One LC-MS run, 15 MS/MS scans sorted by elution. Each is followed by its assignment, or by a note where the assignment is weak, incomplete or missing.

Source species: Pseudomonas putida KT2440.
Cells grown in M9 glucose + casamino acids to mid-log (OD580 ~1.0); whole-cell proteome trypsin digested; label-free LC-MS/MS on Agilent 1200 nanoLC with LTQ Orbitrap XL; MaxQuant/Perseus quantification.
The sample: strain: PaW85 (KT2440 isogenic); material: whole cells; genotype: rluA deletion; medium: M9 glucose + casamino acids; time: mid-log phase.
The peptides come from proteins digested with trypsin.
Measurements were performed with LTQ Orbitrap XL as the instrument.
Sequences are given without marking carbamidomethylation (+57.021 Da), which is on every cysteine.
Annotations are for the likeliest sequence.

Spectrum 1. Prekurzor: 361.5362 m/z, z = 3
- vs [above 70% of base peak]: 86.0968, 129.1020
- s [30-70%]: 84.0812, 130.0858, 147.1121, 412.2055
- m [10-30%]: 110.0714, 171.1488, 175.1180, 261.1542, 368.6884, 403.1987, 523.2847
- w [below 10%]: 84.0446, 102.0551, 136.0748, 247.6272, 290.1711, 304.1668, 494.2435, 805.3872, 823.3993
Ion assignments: 147.1121 y(1) +K, 494.2435 b(4), 247.6272 b(4)^2, 304.1668 b(5)^2 +L, 368.6884 b(6)^2 +E, 823.3993 b(7) +S, 412.2055 b(7)^2, 129.1020 y(1)-18, 130.0858 y(1)-17, 805.3872 b(7)-18, 403.1987 b(7)-18^2, 84.0446 immonium E-18, 84.0812 immonium K-17, 86.0968 immonium L/I, 102.0551 immonium E, 110.0714 immonium H
Best candidate: HRAELESLK
Estimated confidence: secure
Modifications: none; Error: -1.1 ppm; Cleavages seen: 5 of 8; Measured neutral mass: 1081.587 Da

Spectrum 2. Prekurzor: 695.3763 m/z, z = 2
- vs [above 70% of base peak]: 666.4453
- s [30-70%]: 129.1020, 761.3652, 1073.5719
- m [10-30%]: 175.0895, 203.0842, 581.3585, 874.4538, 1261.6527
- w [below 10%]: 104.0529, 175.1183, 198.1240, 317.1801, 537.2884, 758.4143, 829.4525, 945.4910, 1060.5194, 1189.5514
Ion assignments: 175.1183 y(1) +R, 758.4143 y(7), 829.4525 y(8) +A, 1073.5719 y(10) +PF, 537.2884 y(10)^2, 1261.6527 y(12) +ST, 317.1801 b(3) +KST, 198.1240 b(2)-18
Best candidate: KSTPFAAQIAAER
Estimated confidence: probable
Modifications: none; Error: -2.3 ppm; Cleavages seen: 5 of 12; Measured neutral mass: 1388.738 Da

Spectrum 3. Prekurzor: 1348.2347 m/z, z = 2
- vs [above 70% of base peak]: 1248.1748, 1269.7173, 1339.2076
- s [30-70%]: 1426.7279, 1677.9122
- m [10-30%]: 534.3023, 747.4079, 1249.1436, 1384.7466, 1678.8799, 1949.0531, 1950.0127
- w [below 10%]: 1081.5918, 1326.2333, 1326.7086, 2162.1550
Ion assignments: 1269.7173 y(12), 1384.7466 y(13) +D, 1677.9122 y(16) +GHV, 1949.0531 y(19) +GTI, 2162.1550 y(21) +NV, 1081.5918 y(21)^2, 1248.1748 y(24)^2 +PHV, 534.3023 b(5), 747.4079 b(7) +NV, 1426.7279 b(14), 1339.2076 precursor-18^2
Best candidate: SLPHVNVGTIGHVDHGKTTLTAALTR
Estimated confidence: uncertain
Measured neutral mass: 2694.455 Da

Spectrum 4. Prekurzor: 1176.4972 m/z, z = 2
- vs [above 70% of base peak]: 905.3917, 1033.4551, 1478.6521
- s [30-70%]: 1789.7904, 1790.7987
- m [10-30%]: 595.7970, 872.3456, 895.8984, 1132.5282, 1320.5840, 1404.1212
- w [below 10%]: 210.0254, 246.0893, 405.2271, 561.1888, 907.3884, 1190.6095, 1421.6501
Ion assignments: 405.2271 y(3) +VMR, 905.3917 y(8), 1033.4551 y(10) +GA, 1132.5282 y(11) +V, 1320.5840 y(13) +GM, 1421.6501 y(14) +T, 1478.6521 y(15) +G, 1789.7904 y(18) +PDV, 1790.7987 y(18) iso1
Best candidate: MDAEDPDVGTGMVGAPACGDVMR picked at isotope +1
Estimated confidence: favoured
Lower-ranked matches: M[Oxidation]NADDPDVGTGMVGAPACGDVMR - outside chance
Another sequence also explains some of the peaks.
Measured neutral mass: 2350.980 Da (M+1 peak)

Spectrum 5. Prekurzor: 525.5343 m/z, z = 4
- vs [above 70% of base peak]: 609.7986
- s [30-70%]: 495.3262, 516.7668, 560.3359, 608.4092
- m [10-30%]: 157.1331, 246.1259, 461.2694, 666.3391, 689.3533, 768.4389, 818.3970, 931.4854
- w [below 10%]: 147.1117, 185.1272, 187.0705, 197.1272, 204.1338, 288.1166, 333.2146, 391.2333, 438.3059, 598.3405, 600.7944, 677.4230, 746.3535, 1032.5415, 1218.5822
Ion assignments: 147.1117 y(1) +K, 204.1338 y(2) +G, 689.3533 y(6), 818.3970 y(7) +E, 931.4854 y(8) +L, 516.7668 y(9)^2 +T, 1218.5822 y(11) +GE, 609.7986 y(11)^2, 666.3391 y(12)^2 +I, 746.3535 y(13)^2 +C, 495.3262 b(5), 608.4092 b(6) +L, 768.4389 b(7) +C, 600.7944 y(11)-18^2, 187.0705 int(GE), 197.1272 int(PV), 288.1166 int(GET), 438.3059 int(LKPV)
Best candidate: GLKPVLCIGETLEEREAGK
Estimated confidence: secure
Modifications: only the fixed ones; Error: -0.5 ppm; Cleavages seen: 10 of 18; Measured neutral mass: 2098.108 Da

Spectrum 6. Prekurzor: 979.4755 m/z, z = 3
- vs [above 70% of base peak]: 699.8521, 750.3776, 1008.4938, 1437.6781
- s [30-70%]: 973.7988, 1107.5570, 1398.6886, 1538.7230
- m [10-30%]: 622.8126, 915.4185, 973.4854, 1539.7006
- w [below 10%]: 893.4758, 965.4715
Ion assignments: 893.4758 y(7), 1008.4938 y(8) +D, 1107.5570 y(9) +V, 622.8126 y(10)^2 +H, 1398.6886 y(12) +PG, 699.8521 y(12)^2, 750.3776 y(13)^2 +T, 1437.6781 b(12), 1538.7230 b(13) +T, 915.4185 b(16)^2 +PGH, 973.4854 precursor-18^3, 973.7988 precursor-17^3
Best candidate: GQYDNYRVNVIDTPGHVDFTIEVER
Estimated confidence: probable
Modifications: none; Error: -1.8 ppm; Cleavages seen: 6 of 24; Measured neutral mass: 2935.405 Da

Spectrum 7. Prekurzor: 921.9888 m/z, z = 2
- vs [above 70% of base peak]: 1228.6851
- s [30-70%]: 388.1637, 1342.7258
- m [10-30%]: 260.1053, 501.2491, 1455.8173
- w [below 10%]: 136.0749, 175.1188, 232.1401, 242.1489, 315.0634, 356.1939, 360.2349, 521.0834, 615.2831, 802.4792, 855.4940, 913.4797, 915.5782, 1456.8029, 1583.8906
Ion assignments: 175.1188 y(1) +R, 232.1401 y(2) +G, 360.2349 y(3) +K, 802.4792 y(7), 1228.6851 y(11), 1342.7258 y(12) +N, 1455.8173 y(13) +L, 1583.8906 y(14) +Q, 260.1053 b(2) +MQ, 388.1637 b(3) +Q, 501.2491 b(4) +L, 615.2831 b(5) +N, 913.4797 precursor-17^2, 242.1489 int(QL), 356.1939 int(QLN)
Best candidate: MQQLNPSEISEIIKGR
Estimated confidence: secure
Modifications: none; Error: -2.1 ppm; Cleavages seen: 8 of 15; Measured neutral mass: 1841.963 Da

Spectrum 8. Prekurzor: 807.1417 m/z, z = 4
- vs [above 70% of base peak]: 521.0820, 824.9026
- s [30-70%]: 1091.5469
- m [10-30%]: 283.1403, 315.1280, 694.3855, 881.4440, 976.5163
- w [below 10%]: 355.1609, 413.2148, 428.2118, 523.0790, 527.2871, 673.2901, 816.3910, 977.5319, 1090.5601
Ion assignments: 413.2148 y(3) +HEK, 694.3855 y(6) +PAI, 976.5163 y(9) +PAN, 1090.5601 y(10) +N, 824.9026 y(15)^2, 881.4440 y(16)^2 +L, 315.1280 b(3) +ANE, 428.2118 b(4) +I, 816.3910 y(15)-17^2, 283.1403 int(PGQ), 355.1609 int(PEQ), 673.2901 int(PGQFEN)
Best candidate: ANEIVASDPEQYFLPGQFENPANPAIHEK
Estimated confidence: probable
Modifications: none; Error: -1.2 ppm; Cleavages seen: 8 of 28; Measured neutral mass: 3224.538 Da

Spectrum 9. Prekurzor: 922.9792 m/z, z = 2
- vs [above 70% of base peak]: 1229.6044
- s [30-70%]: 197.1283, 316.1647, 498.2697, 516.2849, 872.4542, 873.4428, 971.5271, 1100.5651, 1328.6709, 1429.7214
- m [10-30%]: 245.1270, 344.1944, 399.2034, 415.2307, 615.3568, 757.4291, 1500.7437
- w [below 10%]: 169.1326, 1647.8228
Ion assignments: 757.4291 y(8), 872.4542 y(9) +D, 971.5271 y(10) +V, 1100.5651 y(11) +E, 1429.7214 y(14) +TVE, 1500.7437 y(15) +A, 1647.8228 y(16) +F, 197.1283 b(2) +VP, 344.1944 b(3) +F, 415.2307 b(4) +A, 516.2849 b(5) +T, 615.3568 b(6) +V, 873.4428 b(8) +EE, 1229.6044 b(12), 1328.6709 b(13) +V, 498.2697 b(5)-18, 169.1326 a(2), 245.1270 int(PF), 316.1647 int(PFA)
Best candidate: VPFATVEEVDAAVAAAQR picked at isotope +1
Estimated confidence: probable
Modifications: none; Cleavages seen: 11 of 17; Measured neutral mass: 1843.944 Da (M+1 peak)

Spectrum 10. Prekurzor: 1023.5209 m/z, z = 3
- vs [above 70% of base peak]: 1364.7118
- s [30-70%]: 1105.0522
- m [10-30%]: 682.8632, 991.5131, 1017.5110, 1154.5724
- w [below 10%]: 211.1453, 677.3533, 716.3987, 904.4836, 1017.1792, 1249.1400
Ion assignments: 677.3533 y(6), 904.4836 y(9) +GGL, 991.5131 y(10) +S, 1154.5724 y(11) +Y, 1364.7118 y(13) +PI, 682.8632 y(13)^2, 1017.5110 precursor-18^3, 211.1453 int(IP)
Best candidate: YSGDVEQTSVGLQLNIPIYSGGLTSSQVR
Estimated confidence: uncertain
Measured neutral mass: 3067.541 Da

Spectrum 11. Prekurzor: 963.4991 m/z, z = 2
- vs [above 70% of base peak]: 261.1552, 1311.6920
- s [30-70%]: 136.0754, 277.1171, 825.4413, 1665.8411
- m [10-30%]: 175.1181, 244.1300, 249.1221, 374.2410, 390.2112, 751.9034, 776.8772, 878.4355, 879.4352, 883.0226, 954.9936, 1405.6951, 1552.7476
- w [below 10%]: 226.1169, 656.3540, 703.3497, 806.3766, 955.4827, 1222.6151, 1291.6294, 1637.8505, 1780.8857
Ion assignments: 261.1552 y(2) +NK, 374.2410 y(3) +L, 751.9034 y(13)^2, 825.4413 y(14)^2 +F, 277.1171 b(2) +FE, 806.3766 b(6), 1291.6294 b(11), 1405.6951 b(12) +N, 703.3497 b(12)^2, 1552.7476 b(13) +F, 776.8772 b(13)^2, 1665.8411 b(14) +L, 244.1300 y(2)-17, 249.1221 a(2), 1637.8505 a(14), 954.9936 precursor-17^2, 226.1169 int(PGA)
Best candidate: FEFPERPGALFNFLNK
Estimated confidence: probable
Modifications: none; Error: +0.0 ppm; Cleavages seen: 7 of 15; Measured neutral mass: 1924.984 Da

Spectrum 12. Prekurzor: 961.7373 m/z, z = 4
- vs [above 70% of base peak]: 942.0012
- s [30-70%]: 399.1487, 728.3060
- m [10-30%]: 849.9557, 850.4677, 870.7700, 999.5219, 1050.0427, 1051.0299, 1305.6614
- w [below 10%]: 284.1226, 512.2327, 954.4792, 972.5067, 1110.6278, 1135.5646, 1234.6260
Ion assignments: 1110.6278 y(10), 849.9557 y(16)^2, 942.0012 y(18)^2 +PS, 999.5219 y(19)^2 +D, 1050.0427 y(20)^2 +T, 1305.6614 y(25)^2, 870.7700 y(25)^3, 972.5067 b(10), 1135.5646 b(11) +Y, 1234.6260 b(12) +V, 954.4792 b(10)-18, 284.1226 int(PAD), 399.1487 int(PADD), 512.2327 int(PADDL)
Best candidate: EGSITSVQAVYVPADDLTDPSPATTFAHLDATVVLSR
Estimated confidence: uncertain
Measured neutral mass: 3842.920 Da

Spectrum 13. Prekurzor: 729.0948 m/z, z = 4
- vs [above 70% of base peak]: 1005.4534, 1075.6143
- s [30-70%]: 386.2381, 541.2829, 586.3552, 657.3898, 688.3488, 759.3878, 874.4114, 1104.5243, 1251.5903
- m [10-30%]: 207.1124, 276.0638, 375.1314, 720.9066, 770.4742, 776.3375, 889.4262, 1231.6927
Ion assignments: 541.2829 y(5), 688.3488 y(6) +F, 759.3878 y(7) +A, 874.4114 y(8) +D, 1005.4534 y(9) +M, 1251.5903 y(11) +FV, 1104.5243 b(10), 276.0638 int(CD), 375.1314 int(CDV)
Best candidate: NADELAQKYAALCDVFVMDAFGTAHR
Estimated confidence: probable
Modifications: only the fixed ones; Error: -2.9 ppm; Cleavages seen: 7 of 25; Measured neutral mass: 2912.350 Da

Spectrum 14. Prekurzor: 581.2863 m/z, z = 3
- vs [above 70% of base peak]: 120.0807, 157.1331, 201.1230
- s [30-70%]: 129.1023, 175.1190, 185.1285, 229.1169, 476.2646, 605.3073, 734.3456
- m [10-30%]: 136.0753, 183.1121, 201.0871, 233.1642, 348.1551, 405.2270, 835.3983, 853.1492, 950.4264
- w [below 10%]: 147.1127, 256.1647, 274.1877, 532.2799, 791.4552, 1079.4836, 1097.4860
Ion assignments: 175.1190 y(1) +R, 274.1877 y(2) +V, 405.2270 y(3) +M, 476.2646 y(4) +A, 605.3073 y(5) +E, 734.3456 y(6) +E, 835.3983 y(7) +T, 950.4264 y(8) +D, 1097.4860 y(9) +F, 185.1285 b(2) +AL, 256.1647 b(3) +A, 532.2799 b(5) +EF, 1079.4836 y(9)-18, 157.1331 a(2), 201.0871 int(AE), 348.1551 int(AEF), 120.0807 immonium F
Best candidate: ALAEFLFDTEEAMVR
Estimated confidence: secure
Modifications: none; Error: -1.3 ppm; Cleavages seen: 12 of 14; Measured neutral mass: 1740.837 Da

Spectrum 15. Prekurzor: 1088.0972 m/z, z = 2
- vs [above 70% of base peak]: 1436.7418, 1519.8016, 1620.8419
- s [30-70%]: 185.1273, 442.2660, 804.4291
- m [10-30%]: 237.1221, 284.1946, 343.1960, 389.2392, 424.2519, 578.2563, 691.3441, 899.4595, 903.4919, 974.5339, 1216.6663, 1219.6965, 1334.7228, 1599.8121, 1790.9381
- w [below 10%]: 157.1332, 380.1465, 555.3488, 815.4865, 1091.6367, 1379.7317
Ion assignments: 389.2392 y(3) +LEK, 815.4865 y(7), 1091.6367 y(9) +YL, 1219.6965 y(11) +GA, 1334.7228 y(12) +D, 1519.8016 y(14) +GQ, 1620.8419 y(15) +T, 1790.9381 y(17) +GI, 185.1273 b(2) +AI, 284.1946 b(3) +V, 442.2660 b(5) +TG, 555.3488 b(6) +I, 424.2519 b(5)-18, 157.1332 a(2)
Best candidate: AIVTGITGQDGAYLAELLLEK
Estimated confidence: secure
Modifications: none; Error: -1.7 ppm; Cleavages seen: 11 of 20; Measured neutral mass: 2174.180 Da
Probable second peptide in the scan: TYDPTYGYELAVIIQDGMK [z=2] - 380.1465 b(3), 578.2563 y(5), 691.3441 y(6), 804.4291 y(7), 903.4919 y(8), 974.5339 y(9), 1216.6663 y(11), 1379.7317 y(12), 1436.7418 y(13), 1599.8121 y(14)